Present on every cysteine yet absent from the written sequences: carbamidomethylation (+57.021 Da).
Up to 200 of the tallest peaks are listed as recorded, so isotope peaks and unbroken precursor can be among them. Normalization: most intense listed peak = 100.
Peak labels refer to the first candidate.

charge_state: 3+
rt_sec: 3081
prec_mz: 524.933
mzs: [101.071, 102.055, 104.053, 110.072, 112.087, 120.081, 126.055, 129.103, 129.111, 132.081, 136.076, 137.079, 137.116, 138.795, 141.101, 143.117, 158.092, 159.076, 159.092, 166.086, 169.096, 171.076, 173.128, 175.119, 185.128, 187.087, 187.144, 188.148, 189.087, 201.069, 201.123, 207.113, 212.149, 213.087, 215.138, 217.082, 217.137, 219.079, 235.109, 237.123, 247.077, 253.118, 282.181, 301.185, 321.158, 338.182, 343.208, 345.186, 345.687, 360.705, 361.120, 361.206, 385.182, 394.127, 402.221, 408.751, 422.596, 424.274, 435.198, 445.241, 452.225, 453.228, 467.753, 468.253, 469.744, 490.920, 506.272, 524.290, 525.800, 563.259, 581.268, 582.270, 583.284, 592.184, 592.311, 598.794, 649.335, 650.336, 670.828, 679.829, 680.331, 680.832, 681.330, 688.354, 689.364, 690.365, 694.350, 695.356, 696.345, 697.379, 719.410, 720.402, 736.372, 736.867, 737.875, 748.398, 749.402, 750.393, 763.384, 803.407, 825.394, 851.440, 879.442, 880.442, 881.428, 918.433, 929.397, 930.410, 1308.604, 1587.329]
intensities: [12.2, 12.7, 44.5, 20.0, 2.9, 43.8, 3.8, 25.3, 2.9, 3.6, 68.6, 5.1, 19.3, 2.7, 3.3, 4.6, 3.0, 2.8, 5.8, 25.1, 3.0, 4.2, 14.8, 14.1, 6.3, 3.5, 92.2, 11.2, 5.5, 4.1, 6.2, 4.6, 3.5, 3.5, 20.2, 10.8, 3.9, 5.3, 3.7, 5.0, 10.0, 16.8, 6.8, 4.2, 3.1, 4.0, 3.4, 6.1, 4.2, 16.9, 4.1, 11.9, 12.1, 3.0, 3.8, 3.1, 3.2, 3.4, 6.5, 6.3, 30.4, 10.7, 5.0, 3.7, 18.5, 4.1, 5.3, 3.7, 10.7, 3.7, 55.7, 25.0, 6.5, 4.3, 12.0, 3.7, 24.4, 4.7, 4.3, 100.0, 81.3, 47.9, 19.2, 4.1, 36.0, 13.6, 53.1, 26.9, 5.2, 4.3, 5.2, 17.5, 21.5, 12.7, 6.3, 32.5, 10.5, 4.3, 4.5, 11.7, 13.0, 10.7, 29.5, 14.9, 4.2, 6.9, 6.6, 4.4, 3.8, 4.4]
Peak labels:
| m/z | ion |
|---|---|
| 175.119 | y(1) |
| 338.182 | y(2) |
| 452.225 | y(3) |
| 581.268 | y(4) |
| 694.350 | y(5) |
| 825.394 | y(6) |
| 679.829 | y(10) 2+ |
| 736.372 | y(11) 2+ |
| 215.138 | b(2) |
| 649.335 | b(5) |
| 748.398 | b(6) |
| 879.442 | b(7) |
| 158.092 | y(1)-NH3 |
| 321.158 | y(2)-NH3 |
| 435.198 | y(3)-NH3 |
| 563.259 | y(4)-H2O |
| 670.828 | y(10)-H2O 2+ |
| 187.144 | a(2) |
| 720.402 | a(6) |
| 851.440 | a(7) |
| 102.055 | immonium E |
| 104.053 | immonium M |
| 112.087 | immonium R-NH3 |
| 136.076 | immonium Y |
| 137.079 | immonium Y isotope |
| 188.148 | a(2) isotope |
| 453.228 | y(3) isotope |
| 582.270 | y(4) isotope |
| 650.336 | b(5) isotope |
| 680.331 | y(10) 2+ isotope |
| 680.832 | y(10) 2+ 2nd isotope |
| 681.330 | y(10) 2+ 3rd isotope |
| 695.356 | y(5) isotope |
| 736.867 | y(11) 2+ isotope |
| 749.402 | b(6) isotope |
| 880.442 | b(7) isotope |
Candidate sequences:
1) TLYRDVMLENYR | 99%
Modifications: none | Neutral mass: 1571.777 Da | Residues the ladder does not order: Y3-D5

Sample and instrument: organism=Homo sapiens. Conditions of this sample: extract: whole proteome; method: triplex SILAC (light/medium/heavy), basic reversed-phase fractionation, Q Exactive; silac mix: light DMSO, medium lenalidomide 1 uM, heavy lenalidomide 10 uM; fraction: 06. Digestion protease: trypsin. Peptides were fragmented with HCD.